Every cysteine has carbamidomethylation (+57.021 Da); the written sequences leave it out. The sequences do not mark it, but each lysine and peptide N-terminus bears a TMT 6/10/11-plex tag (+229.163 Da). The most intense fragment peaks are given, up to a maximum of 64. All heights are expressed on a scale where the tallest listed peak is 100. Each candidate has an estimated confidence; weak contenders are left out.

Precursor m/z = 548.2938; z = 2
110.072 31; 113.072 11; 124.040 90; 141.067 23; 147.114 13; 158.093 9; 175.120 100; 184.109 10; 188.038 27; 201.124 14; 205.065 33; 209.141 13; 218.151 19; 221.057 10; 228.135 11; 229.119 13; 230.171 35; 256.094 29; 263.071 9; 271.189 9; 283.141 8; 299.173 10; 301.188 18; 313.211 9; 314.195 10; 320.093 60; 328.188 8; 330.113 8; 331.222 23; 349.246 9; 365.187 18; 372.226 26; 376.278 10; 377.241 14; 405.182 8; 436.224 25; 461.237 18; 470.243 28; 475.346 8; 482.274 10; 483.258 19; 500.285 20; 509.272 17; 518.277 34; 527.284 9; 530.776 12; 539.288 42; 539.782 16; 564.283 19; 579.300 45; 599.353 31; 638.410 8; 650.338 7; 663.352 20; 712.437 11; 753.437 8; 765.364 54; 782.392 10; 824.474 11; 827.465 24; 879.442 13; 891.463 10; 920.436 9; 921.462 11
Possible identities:
#1 FSDADRR [fairly high, 90%]
Elemental formula: C43[13C]4H75N14[15N]O15 | Precursor error: +5.4 ppm | Matched intensity: 31% | Bonds covered: 5 of 6 | Taxon: Desulfitobacterium hafniense | Neutral mass: 1094.573 Da | Order not shown by the fragments: S2-D3
Marked peaks: [(158.09, "y1-NH3"), (175.12, "y1"), (230.17, "whole tag"), (313.21, "y2-H2O"), (314.20, "y2-NH3"), (331.22, "y2"), (349.25, "a1"), (377.24, "b1"), (461.24, "b6^2"), (539.29, "precursor-H2O^2"), (539.78, "precursor-NH3^2"), (579.30, "b3"), (650.34, "b4"), (765.36, "b5"), (921.46, "b6")]

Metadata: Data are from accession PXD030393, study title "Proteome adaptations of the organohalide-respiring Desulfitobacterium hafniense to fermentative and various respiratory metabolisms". The sample was taken from Desulfitobacterium hafniense DCB-2. Experimental condition: strain: DCB-2; material: cells; extract: OFF-Gel peptide fraction; fraction: 06. Peptides were generated by digestion with trypsin. Instrument: Orbitrap Fusion Lumos, HCD.